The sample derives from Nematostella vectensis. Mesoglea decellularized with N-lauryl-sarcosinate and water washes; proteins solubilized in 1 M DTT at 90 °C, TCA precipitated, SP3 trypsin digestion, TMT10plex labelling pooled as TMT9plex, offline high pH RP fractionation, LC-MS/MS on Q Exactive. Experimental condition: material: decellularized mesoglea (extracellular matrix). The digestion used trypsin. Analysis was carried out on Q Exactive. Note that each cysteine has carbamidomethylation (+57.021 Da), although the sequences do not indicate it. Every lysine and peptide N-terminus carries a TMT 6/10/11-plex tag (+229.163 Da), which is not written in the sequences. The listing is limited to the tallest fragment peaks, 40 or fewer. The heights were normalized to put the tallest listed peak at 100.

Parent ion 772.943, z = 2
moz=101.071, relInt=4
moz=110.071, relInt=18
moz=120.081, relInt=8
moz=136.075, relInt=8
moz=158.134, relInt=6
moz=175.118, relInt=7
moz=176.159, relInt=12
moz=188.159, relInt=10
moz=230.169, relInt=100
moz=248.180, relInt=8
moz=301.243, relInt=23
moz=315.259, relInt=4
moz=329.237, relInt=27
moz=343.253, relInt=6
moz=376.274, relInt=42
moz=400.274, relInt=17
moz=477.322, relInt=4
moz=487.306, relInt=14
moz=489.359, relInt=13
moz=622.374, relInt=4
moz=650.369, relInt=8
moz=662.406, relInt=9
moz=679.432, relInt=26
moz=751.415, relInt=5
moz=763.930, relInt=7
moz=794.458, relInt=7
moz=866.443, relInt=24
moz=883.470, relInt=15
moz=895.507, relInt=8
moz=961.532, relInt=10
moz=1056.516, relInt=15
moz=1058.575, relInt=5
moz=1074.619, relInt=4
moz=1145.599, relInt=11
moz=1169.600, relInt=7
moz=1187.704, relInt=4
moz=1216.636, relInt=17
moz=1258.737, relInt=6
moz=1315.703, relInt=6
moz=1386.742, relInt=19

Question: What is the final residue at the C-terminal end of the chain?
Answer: Lysine (K).

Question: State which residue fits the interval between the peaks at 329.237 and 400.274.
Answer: The residue matching the gap of 71.037 is alanine (A), residue mass 71.037.

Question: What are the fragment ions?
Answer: 136.075 [Y immonium] | 230.169 [intact tag] | 301.243 [a1] | 329.237 [b1] | 376.274 [y1] | 400.274 [b2] | 487.306 [b3] | 489.359 [y2] | 622.374 [a4] | 650.369 [b4] | 662.406 [y3-NH3] | 679.432 [y3] | 751.415 [b5] | 763.930 [prec-H2O++] | 794.458 [y4] | 866.443 [b6] | 895.507 [y5] | 1056.516 [b7] | 1058.575 [y6] | 1145.599 [y7] | 1169.600 [b8] | 1216.636 [y8]

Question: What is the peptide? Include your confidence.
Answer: VASYTDW[Trp->Kynurenin]IK (90%)

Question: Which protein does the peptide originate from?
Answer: Peptidase S1 domain-containing protein (NEMVEDRAFT_v1g124772, A7SNF5), residues 237 to 245 (not unique: other genes encoding it, 2).

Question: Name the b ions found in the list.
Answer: b1, b2, b3, b4, b5, b6, b7 and b8.